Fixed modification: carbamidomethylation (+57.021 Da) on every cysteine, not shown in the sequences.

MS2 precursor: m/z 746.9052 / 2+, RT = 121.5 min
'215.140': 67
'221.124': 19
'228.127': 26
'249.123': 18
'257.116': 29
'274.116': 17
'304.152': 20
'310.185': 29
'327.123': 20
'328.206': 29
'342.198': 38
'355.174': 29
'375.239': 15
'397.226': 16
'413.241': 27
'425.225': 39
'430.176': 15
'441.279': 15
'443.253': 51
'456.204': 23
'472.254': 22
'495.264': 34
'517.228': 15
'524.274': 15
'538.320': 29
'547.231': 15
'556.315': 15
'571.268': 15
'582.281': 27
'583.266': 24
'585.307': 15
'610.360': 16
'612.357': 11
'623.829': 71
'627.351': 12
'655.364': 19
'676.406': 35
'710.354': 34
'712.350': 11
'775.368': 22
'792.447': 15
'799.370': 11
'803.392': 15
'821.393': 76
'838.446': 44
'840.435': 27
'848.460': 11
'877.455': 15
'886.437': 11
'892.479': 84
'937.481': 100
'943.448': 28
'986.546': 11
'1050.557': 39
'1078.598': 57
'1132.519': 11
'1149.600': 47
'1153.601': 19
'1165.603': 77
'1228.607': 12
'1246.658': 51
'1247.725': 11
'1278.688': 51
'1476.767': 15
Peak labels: 215.14 = b2+, 443.25 = b4+, 495.26 = y4+, 538.32 = b5-H2O+, 582.28 = y5+, 710.35 = y6+, 821.39 = y7-NH3+, 937.48 = y8+, 1050.56 = y9+, 1165.60 = y10+, 1278.69 = y11+
Suggested sequence: TLLDLVQQSANYK
Assignment confidence: 99%
Monoisotopic mass: 1491.7933 Da | Explained intensity: 32% | Bonds covered: 7 of 12 | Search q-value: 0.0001 | Observed mass: 1491.796 Da | Residues whose order the peaks leave open: T1-L2, V6-Q7, A10-K13
Looks chimeric with: TFPAWSETSILSR (2+), giving 249.12 = b2+, 375.24 = y3+, 676.41 = y6+, 892.48 = y8+, 1149.60 = y10+, 1246.66 = y11+

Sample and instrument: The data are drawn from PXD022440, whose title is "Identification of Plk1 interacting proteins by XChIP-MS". Taxonomy: Xenopus laevis. The sample: material: chromatin immunoprecipitate from sperm nuclei replicated in egg extract; extract: formaldehyde cross-linked chromatin immunoprecipitation, in-gel tryptic digest. Protein digestion was performed with trypsin. Instrument: TripleTOF 4600.